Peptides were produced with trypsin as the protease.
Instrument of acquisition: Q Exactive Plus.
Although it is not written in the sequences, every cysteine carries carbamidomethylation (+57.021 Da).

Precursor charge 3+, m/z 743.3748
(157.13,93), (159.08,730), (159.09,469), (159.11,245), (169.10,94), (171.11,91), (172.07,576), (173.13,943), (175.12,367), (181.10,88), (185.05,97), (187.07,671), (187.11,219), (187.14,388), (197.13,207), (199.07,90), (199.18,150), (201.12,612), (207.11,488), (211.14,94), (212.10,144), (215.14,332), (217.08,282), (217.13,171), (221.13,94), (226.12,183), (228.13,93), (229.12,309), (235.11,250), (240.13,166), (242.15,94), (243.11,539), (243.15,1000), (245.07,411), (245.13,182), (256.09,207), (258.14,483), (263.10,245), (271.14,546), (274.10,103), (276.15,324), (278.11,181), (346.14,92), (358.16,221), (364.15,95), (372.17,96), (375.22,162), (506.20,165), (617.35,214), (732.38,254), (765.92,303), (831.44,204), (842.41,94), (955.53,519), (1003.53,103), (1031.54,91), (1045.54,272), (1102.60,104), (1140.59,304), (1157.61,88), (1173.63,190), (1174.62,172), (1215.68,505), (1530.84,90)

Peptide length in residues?
The peptide is 19 residues long.

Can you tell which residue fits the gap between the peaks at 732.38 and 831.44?
gap=99.06; residue=valine (V); residue mass=99.07

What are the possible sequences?
1. GESFYNPFLKDVVDELVEK (0.99)

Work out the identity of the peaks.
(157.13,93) n/a, (159.08,730) a2, (159.09,469) n/a, (159.11,245) n/a, (169.10,94) n/a, (171.11,91) n/a, (172.07,576) n/a, (173.13,943) n/a, (175.12,367) n/a, (181.10,88) n/a, (185.05,97) n/a, (187.07,671) b2, (187.11,219) n/a, (187.14,388) n/a, (197.13,207) n/a, (199.07,90) n/a, (199.18,150) n/a, (201.12,612) n/a, (207.11,488) n/a, (211.14,94) n/a, (212.10,144) n/a, (215.14,332) n/a, (217.08,282) n/a, (217.13,171) n/a, (221.13,94) n/a, (226.12,183) n/a, (228.13,93) n/a, (229.12,309) n/a, (235.11,250) n/a, (240.13,166) n/a, (242.15,94) n/a, (243.11,539) n/a, (243.15,1000) n/a, (245.07,411) n/a, (245.13,182) n/a, (256.09,207) b3-H2O, (258.14,483) y2-H2O, (263.10,245) n/a, (271.14,546) n/a, (274.10,103) b3, (276.15,324) y2, (278.11,181) n/a, (346.14,92) internal ESF-H2O, (358.16,221) internal DEL, (364.15,95) internal ESF, (372.17,96) n/a, (375.22,162) y3, (506.20,165) n/a, (617.35,214) y5, (732.38,254) y6, (765.92,303) y13(2+), (831.44,204) y7, (842.41,94) n/a, (955.53,519) n/a, (1003.53,103) n/a, (1031.54,91) n/a, (1045.54,272) y9, (1102.60,104) n/a, (1140.59,304) n/a, (1157.61,88) n/a, (1173.63,190) y10, (1174.62,172) n/a, (1215.68,505) n/a, (1530.84,90) y13

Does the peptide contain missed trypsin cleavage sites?
1, namely after K10.

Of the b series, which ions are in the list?
b2 and b3.